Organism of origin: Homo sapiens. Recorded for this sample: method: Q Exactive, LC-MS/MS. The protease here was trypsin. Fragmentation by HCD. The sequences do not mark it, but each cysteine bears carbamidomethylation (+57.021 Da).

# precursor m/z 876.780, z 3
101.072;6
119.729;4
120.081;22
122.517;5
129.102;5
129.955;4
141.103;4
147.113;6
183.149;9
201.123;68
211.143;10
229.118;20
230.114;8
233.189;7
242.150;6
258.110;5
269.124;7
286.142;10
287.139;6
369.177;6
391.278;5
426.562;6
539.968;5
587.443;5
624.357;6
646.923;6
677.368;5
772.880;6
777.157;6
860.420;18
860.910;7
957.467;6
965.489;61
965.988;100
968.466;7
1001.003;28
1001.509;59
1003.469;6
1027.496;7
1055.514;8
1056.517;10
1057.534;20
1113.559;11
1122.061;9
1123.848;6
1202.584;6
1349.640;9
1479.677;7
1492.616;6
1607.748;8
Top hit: DLGTQLAPIIQEFFSSEQYRTGK, 0.99
Modified residues: none
Elemental formula: C118H182N30O38
Theoretical neutral mass: 2627.3231 Da
Explained intensity: 77%
Bond coverage: 12 of 22
Source protein: 3-hydroxyanthranilate 3,4-dioxygenase (HAAO, P46952)
Position in protein: 136-158
Precursor neutral mass: 2627.318 Da
Order not shown by the fragments: D1-L2, T4-Q5, P8-I9, I10-E12, S16-Q18, Y19-G22
Peak identities: imm Q 101.072, imm F 120.081, y1-H2O 129.102, y1 147.113, int(PI-CO) 183.149, a2 201.123, int(PI) 211.143, b2 229.118, int(TQ) 230.114, int(QL) 242.150, int(QE) 258.110, b3 286.142, b4-H2O 369.177, y5 624.357, y14²⁺ 860.420, y16²⁺ 965.489, y16²⁺ isotope 965.988, y8 968.466, y17²⁺ 1001.003, y17²⁺ isotope 1001.509, y9 1055.514, y9 isotope 1056.517, y18²⁺ 1057.534, y10 1202.584, y11 1349.640